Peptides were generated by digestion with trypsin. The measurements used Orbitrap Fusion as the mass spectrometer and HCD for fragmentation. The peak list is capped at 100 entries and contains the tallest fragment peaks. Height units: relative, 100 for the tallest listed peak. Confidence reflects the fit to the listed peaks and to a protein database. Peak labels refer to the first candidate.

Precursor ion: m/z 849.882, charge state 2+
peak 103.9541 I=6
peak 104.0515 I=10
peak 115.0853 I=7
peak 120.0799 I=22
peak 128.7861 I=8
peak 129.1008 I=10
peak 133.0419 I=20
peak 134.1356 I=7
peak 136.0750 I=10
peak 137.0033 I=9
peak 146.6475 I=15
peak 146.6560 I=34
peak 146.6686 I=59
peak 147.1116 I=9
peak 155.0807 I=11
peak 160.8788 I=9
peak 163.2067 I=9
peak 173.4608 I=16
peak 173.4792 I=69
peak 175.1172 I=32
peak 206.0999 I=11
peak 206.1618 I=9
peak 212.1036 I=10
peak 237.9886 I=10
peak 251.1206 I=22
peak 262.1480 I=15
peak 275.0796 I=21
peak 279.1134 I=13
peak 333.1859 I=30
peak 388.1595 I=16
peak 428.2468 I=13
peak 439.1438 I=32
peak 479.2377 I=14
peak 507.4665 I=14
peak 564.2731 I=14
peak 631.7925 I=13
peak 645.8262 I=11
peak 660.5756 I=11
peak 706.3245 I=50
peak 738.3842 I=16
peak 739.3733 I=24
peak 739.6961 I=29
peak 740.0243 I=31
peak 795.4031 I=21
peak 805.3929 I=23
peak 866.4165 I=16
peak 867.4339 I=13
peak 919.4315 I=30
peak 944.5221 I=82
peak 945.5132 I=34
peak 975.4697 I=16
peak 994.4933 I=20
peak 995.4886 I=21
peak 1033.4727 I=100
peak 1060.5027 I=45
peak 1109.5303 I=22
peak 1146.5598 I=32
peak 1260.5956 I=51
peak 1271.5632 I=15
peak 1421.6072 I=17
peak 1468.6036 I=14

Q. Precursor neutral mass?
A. 1697.749 Da = 2 × (m/z − 1.00728).

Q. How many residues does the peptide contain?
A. Peptide length = 14 residues.

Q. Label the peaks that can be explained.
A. immonium M (104.0515) | immonium F (120.0799) | immonium C(cam) (133.0419) | y1+ (175.1172) | a2+ (251.1206) | y2+ (262.1480) | b2+ (279.1134) | y3+ (333.1859) | int(C(+57.02)NI) (388.1595) | b3+ (439.1438) | y6+ (706.3245) | y7+ (805.3929) | y8+ (919.4315) | y9+ (1033.4727) | y10+ (1146.5598) | y11+ (1260.5956)

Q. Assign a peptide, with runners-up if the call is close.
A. MFC(+57.02)NINNVC(+57.02)NVASR
Confidence: firm, 99%
Other contenders: none

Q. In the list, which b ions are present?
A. b2 and b3.